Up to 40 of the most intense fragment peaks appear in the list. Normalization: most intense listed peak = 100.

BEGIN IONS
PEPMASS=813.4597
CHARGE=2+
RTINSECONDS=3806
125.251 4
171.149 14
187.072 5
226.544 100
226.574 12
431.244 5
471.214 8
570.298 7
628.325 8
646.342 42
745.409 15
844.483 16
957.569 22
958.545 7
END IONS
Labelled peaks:
mz,ion
646.342,y6
745.409,y7 +V
844.483,y8 +V
957.569,y9 +L
570.298,b6
628.325,y6-H2O
171.149,a2
187.072,internal GE
ID: VVGEANVLVVPTDVSK
Confidence: high, 90%
Modifications: none
Elemental formula: C72H124N18O24
Calculated monoisotopic mass: 1624.9036 Da
Precursor error: +0.8 ppm
Share of listed intensity explained: 49%
Cleavages seen: 5 of 15
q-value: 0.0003
Protein match: NAD-binding protein (FOMPIDRAFT_161313, S8E5A6)
Protein positions: 88-103
Neutral mass: 1624.905 Da

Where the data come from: Sample from Fomitopsis pinicola. Protease: trypsin. Spectra from Orbitrap Exploris 480.